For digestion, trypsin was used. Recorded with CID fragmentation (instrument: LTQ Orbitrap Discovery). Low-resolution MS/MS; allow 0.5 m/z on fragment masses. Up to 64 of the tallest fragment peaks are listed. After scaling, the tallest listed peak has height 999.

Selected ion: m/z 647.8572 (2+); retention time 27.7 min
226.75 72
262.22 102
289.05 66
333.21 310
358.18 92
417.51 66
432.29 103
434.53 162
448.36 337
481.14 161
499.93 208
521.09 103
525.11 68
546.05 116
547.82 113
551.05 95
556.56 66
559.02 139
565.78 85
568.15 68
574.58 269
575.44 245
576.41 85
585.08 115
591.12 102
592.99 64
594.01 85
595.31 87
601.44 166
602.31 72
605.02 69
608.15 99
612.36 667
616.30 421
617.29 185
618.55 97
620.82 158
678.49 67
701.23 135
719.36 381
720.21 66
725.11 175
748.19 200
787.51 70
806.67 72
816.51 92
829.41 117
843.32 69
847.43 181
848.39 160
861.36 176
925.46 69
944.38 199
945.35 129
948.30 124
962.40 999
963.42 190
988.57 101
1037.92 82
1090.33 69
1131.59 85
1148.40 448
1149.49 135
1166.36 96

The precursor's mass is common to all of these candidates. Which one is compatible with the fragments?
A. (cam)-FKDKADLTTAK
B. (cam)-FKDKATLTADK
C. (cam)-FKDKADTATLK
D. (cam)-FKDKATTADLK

B = (cam)-FKDKATLTADK. Ion types: b and y; matched: 10 for A, 14 for B, 11 for C and 11 for D.

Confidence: 90%
Peak identities:
262.22: y(2)
333.21: y(3) or b(2)
448.36: b(3)
546.05: y(10)^2
701.23: y(7)-18
719.36: y(7)
720.21: y(7)+i
748.19: b(6)
829.41: y(8)-18
843.32: b(7)-18
847.43: y(8)
861.36: b(7)
944.38: b(8)-18 or y(9)-18
962.40: y(9)
963.42: y(9)+i
1131.59: b(10)-17
1148.40: b(10)
1149.49: b(10)+i